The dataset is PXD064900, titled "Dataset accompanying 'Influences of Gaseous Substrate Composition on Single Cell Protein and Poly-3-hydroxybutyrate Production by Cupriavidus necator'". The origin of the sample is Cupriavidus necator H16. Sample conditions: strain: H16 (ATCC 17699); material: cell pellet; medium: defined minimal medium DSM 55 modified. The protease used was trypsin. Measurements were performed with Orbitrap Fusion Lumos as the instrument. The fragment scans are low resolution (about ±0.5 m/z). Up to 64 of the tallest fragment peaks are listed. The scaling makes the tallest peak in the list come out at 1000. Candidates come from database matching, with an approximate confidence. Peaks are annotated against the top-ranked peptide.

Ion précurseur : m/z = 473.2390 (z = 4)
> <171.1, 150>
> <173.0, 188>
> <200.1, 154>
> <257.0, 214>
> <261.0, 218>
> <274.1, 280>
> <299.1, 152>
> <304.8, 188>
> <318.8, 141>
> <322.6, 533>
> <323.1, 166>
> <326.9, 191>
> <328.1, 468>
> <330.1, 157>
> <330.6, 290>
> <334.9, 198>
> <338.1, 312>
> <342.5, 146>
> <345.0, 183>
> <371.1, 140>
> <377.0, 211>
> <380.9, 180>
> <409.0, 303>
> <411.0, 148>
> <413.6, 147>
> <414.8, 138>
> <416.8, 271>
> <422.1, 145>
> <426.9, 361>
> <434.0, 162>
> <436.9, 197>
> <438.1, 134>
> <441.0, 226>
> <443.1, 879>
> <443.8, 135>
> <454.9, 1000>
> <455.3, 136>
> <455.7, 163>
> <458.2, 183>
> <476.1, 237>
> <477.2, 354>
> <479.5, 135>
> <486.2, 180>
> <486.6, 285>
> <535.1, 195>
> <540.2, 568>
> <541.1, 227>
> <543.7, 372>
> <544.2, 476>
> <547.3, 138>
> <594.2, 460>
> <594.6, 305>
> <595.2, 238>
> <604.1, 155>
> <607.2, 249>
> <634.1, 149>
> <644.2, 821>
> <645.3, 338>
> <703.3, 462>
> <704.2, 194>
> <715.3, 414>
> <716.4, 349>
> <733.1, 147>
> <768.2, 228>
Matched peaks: 261.0 = y3 +GGK; 476.1 = y5 +SQ; 547.3 = y6 +A; 644.2 = y7 +P; 322.6 = y7++; 715.3 = y8 +A; 486.6 = y11++ +GAK; 543.7 = y12++ +D; 594.2 = y13++ +T; 257.0 = b3 +AGK; 328.1 = b4 +A; 443.1 = b5 +D; 540.2 = b6 +P; 703.3 = b7 +Y; 371.1 = y4-H2O; 458.2 = y10++ or y5-H2O; 541.1 = b6 isotope; 645.3 = y7 isotope; 704.2 = b7 isotope
Sequences that fit:
  AGKADPYTDGAKAPASQGGK	very high, 99%
Elemental formula: C80H128N24O29
Calculated monoisotopic mass: 1888.9279 Da
Error: -0.5 ppm
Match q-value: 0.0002
Protein: Uncharacterized protein (H16_A1359, Q0KBX4)
Species: Cupriavidus necator
Neutral mass: 1888.927 Da
Residues whose order the peaks leave open: A1-K3, G10-K12, S16-Q17, G18-K20